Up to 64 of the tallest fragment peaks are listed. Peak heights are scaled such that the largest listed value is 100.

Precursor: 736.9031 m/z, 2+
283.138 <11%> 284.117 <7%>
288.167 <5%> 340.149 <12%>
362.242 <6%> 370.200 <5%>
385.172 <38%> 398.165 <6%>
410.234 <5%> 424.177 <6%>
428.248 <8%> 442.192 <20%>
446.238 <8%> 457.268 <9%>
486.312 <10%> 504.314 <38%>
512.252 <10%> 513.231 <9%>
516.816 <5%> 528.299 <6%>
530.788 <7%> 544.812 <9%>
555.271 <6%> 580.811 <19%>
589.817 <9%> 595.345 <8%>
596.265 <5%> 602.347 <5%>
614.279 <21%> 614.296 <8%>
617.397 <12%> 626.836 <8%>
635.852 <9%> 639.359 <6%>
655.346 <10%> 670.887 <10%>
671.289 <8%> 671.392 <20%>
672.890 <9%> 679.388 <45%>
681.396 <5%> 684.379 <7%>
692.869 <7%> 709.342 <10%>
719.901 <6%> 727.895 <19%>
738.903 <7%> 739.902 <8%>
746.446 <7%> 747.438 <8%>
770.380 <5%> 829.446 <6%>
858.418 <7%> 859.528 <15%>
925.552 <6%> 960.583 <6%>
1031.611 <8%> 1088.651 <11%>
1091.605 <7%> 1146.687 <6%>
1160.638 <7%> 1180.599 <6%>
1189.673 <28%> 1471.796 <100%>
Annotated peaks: 362.242 -> y3 +SKK; 504.314 -> y5 +AA; 617.397 -> y6 +I; 746.446 -> y7 +E; 859.528 -> y8 +I; 960.583 -> y9 +T; 1031.611 -> y10 +A; 1088.651 -> y11 +G; 544.812 -> y11^2; 1189.673 -> y12 +T; 595.345 -> y12^2; 679.388 -> y14^2 +PA; 385.172 -> b4; 442.192 -> b5 +G; 513.231 -> b6 +A; 614.279 -> b7 +T; 486.312 -> y5-H2O; 670.887 -> y14-NH3^2; 424.177 -> b5-H2O; 596.265 -> b7-H2O; 709.342 -> b8-H2O; 1180.599 -> b13-H2O; 655.346 -> b14-NH3^2; 727.895 -> parent-H2O^2; 457.268 -> internal TIEI
Proposed peptide: N(deam)PATGATIEIAASKK
Estimated confidence: 99%
PTMs: deamidation on N1
Formula: C63H109N17O23
Theoretical neutral mass: 1471.7882 Da
Precursor error: +2.3 ppm
Bond coverage: 10 of 14
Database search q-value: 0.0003
Taxon: Caulobacter vibrioides
Neutral mass: 1471.792 Da
Order not shown by the fragments: P2-A3, S13-K15

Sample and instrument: Species sampled: Caulobacter vibrioides NA1000. Experimental condition: strain: NA1000; material: whole cells. The protease here was trypsin. Instrument | timsTOF Pro.